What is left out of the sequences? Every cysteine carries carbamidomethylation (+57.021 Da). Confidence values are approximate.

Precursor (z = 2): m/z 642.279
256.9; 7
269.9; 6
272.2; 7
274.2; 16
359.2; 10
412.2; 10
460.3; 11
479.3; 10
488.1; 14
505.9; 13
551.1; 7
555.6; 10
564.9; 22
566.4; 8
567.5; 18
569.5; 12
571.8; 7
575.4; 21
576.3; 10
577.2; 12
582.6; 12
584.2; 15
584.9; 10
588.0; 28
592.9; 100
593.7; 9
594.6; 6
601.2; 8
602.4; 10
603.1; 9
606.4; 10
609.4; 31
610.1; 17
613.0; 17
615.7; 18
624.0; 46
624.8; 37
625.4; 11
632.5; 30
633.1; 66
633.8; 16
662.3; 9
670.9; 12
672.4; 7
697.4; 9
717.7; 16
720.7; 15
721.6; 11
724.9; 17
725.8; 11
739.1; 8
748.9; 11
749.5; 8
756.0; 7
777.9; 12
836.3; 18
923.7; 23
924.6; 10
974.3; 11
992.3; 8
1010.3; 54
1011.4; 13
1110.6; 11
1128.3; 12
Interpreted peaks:
- y2 +PR, 272.2
- y3 +S, 359.2
- y4 +T, 460.3
- y5 +D, 575.4
- y6 +S, 662.3
- y7 +S, 749.5
- y8 +S, 836.3
- y10 +SS, 1010.3
- y10++, 505.9
- b2 +LC, 274.2
- parent-H2O++, 633.1
- y5 isotope, 576.3
- y10 isotope, 1011.4
Possible identities:
  LCSSSSSDTSPR, firm
Molecular formula: C48H82N16O23S
Monoisotopic mass: 1282.5459 Da
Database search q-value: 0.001
Protein: Zinc finger C3HC-type protein 1 (Zc3hc1, Q80YV2)
Taxon: Mus musculus

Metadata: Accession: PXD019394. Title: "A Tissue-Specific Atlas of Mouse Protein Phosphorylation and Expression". Organism: Mus musculus. Recorded for this sample: run type: fraction series; material: testis; extract: phosphopeptides, SCX-IMAC enrichment; fraction: 8. Enzymatic digestion was performed using trypsin. Precursors were fragmented using CID; instrument: LTQ Orbitrap. MS2 resolution: low (0.5 m/z tolerance).